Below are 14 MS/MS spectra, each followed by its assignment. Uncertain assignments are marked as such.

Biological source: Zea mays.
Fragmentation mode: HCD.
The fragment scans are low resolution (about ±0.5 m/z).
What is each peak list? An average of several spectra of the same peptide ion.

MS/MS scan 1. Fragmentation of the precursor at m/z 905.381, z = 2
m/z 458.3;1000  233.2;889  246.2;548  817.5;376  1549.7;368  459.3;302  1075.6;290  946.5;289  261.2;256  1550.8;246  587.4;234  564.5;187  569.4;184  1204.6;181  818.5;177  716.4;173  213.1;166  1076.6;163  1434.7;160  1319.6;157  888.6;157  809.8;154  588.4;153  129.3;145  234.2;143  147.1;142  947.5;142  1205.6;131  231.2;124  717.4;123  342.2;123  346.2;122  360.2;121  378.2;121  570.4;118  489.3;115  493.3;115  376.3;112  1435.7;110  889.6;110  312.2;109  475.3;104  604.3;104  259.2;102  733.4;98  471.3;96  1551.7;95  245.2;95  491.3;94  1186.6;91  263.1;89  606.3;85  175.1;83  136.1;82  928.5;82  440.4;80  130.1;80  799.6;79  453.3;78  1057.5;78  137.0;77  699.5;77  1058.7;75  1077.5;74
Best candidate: LFDDDEEETEEPDVK
Conf.: 99%
Annotated peaks:
130.1  y1-NH3
147.1  y1
233.2  a2
246.2  y2
261.2  b2
376.3  b3
440.4  y4-H2O
458.3  y4
459.3  y4 M+1
491.3  b4
569.4  y5-H2O
587.4  y5
606.3  b5
699.5  y6-NH3
716.4  y6
799.6  y7-H2O
817.5  y7
818.5  y7 M+1
928.5  y8-H2O
946.5  y8
947.5  y8 M+1
1057.5  y9-H2O
1075.6  y9
1076.6  y9 M+1
1204.6  y10
1205.6  y10 M+1
1319.6  y11
1434.7  y12
1435.7  y12 M+1
1549.7  y13
1550.8  y13 M+1

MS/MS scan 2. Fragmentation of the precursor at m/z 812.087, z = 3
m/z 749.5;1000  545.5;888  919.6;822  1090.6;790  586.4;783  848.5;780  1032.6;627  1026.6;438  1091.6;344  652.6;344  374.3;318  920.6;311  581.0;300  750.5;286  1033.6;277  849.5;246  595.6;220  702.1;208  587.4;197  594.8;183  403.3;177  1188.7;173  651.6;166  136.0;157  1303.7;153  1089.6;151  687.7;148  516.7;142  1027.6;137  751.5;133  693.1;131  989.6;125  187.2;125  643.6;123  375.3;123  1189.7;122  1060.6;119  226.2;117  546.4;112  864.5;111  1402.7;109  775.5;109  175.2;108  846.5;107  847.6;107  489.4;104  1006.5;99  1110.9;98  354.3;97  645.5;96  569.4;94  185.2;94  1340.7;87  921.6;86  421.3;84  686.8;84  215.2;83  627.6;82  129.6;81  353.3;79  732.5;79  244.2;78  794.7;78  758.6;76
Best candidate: LTPQQAAHAAAGEGVLAVYPDQAR
Conf.: 99%
Annotated peaks:
175.2  y1
187.2  a2
215.2  b2
374.3  y3
489.4  y4
569.4  y5-NH3
586.4  y5
587.4  y5 M+1
643.6  b14-H2O++
652.6  b14++
693.1  b15-H2O++
702.1  b15++
732.5  y6-NH3
749.5  y6
750.5  y6 M+1
758.6  b16++
794.7  y16++
848.5  y7
849.5  y7 M+1
919.6  y8
920.6  y8 M+1
989.6  b10
1032.6  y9
1033.6  y9 M+1
1060.6  b11
1110.9  y22++
1188.7  y11
1189.7  y11 M+1
1303.7  b14
1402.7  b15

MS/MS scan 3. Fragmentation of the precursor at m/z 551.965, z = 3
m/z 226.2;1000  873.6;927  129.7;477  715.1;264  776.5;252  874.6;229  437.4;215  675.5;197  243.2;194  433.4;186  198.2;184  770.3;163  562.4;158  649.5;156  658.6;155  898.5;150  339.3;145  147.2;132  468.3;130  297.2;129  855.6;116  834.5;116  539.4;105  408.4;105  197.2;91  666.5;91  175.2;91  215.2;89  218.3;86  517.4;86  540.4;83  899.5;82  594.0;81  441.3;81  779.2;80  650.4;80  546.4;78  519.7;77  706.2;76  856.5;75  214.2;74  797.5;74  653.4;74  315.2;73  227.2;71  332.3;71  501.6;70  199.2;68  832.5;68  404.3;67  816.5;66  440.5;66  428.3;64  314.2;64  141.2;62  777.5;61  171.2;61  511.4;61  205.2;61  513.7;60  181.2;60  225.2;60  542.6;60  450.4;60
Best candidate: PQIEANKPTLETNAK
Conf.: 99%
Annotated peaks:
147.2  y1
198.2  a2
218.3  y2
226.2  b2
314.2  y3-H2O
332.3  y3
339.3  b3
428.3  y8-H2O++
433.4  y4
437.4  y8++
450.4  b4-H2O
468.3  b4
501.6  y9++
511.4  a5
539.4  b5
562.4  y5
594.0  y11++
649.5  y12-H2O++
653.4  b6
658.6  y12++
675.5  y6
715.1  y13++
776.5  y7
777.5  y7 M+1
779.2  y14++
855.6  y8-H2O
873.6  y8
874.6  y8 M+1

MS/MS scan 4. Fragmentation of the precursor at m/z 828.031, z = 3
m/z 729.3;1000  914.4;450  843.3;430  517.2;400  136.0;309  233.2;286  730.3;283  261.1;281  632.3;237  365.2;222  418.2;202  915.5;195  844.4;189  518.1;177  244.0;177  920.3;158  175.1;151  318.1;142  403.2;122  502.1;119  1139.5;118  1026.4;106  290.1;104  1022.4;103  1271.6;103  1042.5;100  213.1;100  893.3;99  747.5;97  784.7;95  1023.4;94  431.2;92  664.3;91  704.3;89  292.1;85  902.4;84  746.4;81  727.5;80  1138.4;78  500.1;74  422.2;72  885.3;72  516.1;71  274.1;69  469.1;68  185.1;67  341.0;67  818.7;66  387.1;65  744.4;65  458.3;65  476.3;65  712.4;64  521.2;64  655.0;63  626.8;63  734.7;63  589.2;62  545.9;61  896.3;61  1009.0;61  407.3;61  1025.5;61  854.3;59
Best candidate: M[Oxidation]LGLSADSEYQDNQANPDVQDR
Conf.: 99%
Annotated peaks:
136.0  immonium Y
175.1  y1
233.2  a2
261.1  b2
290.1  y2
318.1  b3
365.2  y6++
418.2  y3
422.2  y7++
431.2  b4
517.2  y4
518.1  y4 M+1
589.2  b6
632.3  y5
664.3  b12++
704.3  b7
729.3  y6
730.3  y6 M+1
784.7  b14++
843.3  y7
844.4  y7 M+1
902.4  b9-H2O
914.4  y8
915.5  y8 M+1
920.3  b9
1026.4  y18++
1042.5  y9
1138.4  y10-H2O
1139.5  y10-NH3
1271.6  y11

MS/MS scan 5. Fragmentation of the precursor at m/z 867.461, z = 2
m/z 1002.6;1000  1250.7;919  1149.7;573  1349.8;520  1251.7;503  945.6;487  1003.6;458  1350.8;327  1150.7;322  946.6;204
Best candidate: PGMVVTFGPTGLTTEVK
Conf.: 90%
Annotated peaks:
945.6  y9
946.6  y9 M+1
1002.6  y10
1003.6  y10 M+1
1149.7  y11
1150.7  y11 M+1
1250.7  y12
1251.7  y12 M+1
1349.8  y13
1350.8  y13 M+1

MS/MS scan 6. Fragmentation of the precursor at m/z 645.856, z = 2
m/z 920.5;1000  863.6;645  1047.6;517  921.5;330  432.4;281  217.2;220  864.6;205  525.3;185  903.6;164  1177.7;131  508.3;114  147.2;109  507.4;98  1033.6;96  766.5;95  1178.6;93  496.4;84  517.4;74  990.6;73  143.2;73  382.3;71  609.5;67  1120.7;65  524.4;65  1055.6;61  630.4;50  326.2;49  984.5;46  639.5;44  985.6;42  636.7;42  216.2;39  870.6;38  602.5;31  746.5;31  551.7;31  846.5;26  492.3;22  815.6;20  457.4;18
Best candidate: LGSLGPQLQYSK
Conf.: 99%
Annotated peaks:
143.2  a2
147.2  y1
216.2  y2-H2O
217.2  y2-NH3
432.4  y7++
507.4  b6-H2O
508.3  y4-NH3 or y9-H2O++
517.4  y9++
525.3  y4 or b6
766.5  b8 or y6
846.5  y7-NH3
863.6  y7
864.6  y7 M+1
903.6  y8-NH3
920.5  y8
921.5  y8 M+1
1033.6  y9
1120.7  y10
1177.7  y11
1178.6  y11 M+1

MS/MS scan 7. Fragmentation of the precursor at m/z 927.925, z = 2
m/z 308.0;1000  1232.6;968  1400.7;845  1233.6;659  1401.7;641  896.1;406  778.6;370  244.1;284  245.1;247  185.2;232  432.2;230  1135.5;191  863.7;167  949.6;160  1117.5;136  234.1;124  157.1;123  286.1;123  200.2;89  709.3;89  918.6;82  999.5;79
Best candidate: M[Oxidation]C[Carbamidomethyl]M[Oxidation]PAPSVEQFIDAVK
Conf.: 90%
Annotated peaks:
308.0  b2
432.2  y4
918.6  parent-H2O++
949.6  y8
1117.5  y10-H2O
1135.5  y10
1232.6  y11
1233.6  y11 M+1
1400.7  y13
1401.7  y13 M+1

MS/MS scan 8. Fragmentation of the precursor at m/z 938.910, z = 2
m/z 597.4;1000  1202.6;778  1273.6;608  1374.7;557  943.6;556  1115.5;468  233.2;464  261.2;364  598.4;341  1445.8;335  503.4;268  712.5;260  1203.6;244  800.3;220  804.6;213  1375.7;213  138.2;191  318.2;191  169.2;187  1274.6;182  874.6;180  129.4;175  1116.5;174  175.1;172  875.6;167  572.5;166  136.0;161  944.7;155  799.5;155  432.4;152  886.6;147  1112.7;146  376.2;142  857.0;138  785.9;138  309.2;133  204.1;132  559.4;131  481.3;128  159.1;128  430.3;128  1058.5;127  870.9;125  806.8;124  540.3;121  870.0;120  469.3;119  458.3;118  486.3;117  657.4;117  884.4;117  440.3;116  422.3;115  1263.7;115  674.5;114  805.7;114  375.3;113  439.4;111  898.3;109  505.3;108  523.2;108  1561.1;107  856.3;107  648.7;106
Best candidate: M[Oxidation]LGNATASGDGSSN[Deamidated]GAFFR
Conf.: 99%
Annotated peaks:
175.1  y1
233.2  a2
261.2  b2
318.2  b3
432.4  b4
469.3  y3
486.3  b5-NH3
503.4  b5
540.3  y4
597.4  y5
598.4  y5 M+1
657.4  b7-H2O
712.5  y6
799.5  y7
886.6  y8
943.6  y9
944.7  y9 M+1
1058.5  y10
1115.5  y11
1116.5  y11 M+1
1202.6  y12
1203.6  y12 M+1
1273.6  y13
1274.6  y13 M+1
1374.7  y14
1375.7  y14 M+1
1445.8  y15

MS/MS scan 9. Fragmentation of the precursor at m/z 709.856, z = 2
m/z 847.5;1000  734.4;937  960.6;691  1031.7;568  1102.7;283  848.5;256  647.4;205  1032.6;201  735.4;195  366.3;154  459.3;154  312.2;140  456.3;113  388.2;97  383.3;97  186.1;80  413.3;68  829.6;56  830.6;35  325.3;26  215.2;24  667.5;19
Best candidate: MGGAAALLSTDGAGAR
Conf.: 90%
Annotated peaks:
388.2  b5
413.3  y5-H2O
459.3  b6
647.4  y7
667.5  b8-H2O
734.4  y8
735.4  y8 M+1
829.6  y9-H2O
847.5  y9
848.5  y9 M+1
960.6  y10
1031.7  y11
1032.6  y11 M+1
1102.7  y12

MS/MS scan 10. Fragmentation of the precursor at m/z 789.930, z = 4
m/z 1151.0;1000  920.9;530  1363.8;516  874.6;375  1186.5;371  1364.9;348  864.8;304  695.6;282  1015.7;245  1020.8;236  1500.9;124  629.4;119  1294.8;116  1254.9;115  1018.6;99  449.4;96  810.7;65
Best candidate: LSPSYTHAPYTVLLLHPQHGAPIIFDRI
Conf.: 90%
Annotated peaks:
920.9  y16++
1015.7  y27+++
1020.8  y18++
1151.0  y20++
1186.5  y21++
1254.9  y22++
1363.8  y12
1364.9  y12 M+1
1500.9  y13

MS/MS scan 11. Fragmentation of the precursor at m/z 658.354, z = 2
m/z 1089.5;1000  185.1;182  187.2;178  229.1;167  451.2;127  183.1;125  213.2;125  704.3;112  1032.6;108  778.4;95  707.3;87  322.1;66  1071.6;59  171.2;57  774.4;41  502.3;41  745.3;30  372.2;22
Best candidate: LIGSDLEHYIR
Conf.: 90%
Annotated peaks:
451.2  y3
1032.6  y8
1071.6  y9-H2O
1089.5  y9

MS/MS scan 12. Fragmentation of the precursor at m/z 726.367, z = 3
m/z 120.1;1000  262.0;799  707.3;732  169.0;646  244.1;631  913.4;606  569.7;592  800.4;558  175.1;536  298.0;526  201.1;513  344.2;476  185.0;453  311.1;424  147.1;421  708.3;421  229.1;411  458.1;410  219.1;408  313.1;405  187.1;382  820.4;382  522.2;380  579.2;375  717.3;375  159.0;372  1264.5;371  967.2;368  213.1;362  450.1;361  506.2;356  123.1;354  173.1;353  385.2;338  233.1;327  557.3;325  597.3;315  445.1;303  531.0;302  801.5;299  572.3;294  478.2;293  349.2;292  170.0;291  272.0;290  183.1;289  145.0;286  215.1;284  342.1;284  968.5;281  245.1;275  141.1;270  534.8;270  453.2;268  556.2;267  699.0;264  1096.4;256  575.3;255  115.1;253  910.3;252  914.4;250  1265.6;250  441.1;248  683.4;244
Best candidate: NPVFVENLPAEFIQTTDSR
Conf.: 99%
Annotated peaks:
120.1  immonium F
175.1  y1
262.0  y2
311.1  b3
441.1  b4-NH3
458.1  b4
478.2  y4
506.2  b9++
557.3  b5
575.3  y10-H2O++
579.2  y5
707.3  y6
708.3  y6 M+1
800.4  b7
801.5  b7 M+1
820.4  y7
913.4  b8
914.4  b8 M+1
1096.4  y9
1264.5  y11
1265.6  y11 M+1

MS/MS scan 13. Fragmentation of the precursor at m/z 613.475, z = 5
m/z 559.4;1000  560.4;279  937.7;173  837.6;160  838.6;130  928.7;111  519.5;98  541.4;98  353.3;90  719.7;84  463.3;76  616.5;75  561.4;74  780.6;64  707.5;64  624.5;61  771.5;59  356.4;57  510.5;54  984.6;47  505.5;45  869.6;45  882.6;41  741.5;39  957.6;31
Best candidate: PQHADFGHFYGSSHFSAPDASC[Carbamidomethyl]TPSLSR
Conf.: 60%
Annotated peaks:
519.5  b9++
541.4  y5-H2O
559.4  y5
560.4  y5 M+1
937.7  b17++

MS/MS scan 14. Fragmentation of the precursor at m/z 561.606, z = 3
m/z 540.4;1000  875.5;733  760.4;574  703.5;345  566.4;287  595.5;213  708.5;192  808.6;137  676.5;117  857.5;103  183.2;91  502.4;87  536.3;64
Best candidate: LHDDLLTN[Deamidated]GYYTTR
Conf.: 90%
Annotated peaks:
536.3  y9-H2O++
540.4  y4
566.4  a5
703.5  y5
760.4  y6
808.6  b7
857.5  y7-H2O
875.5  y7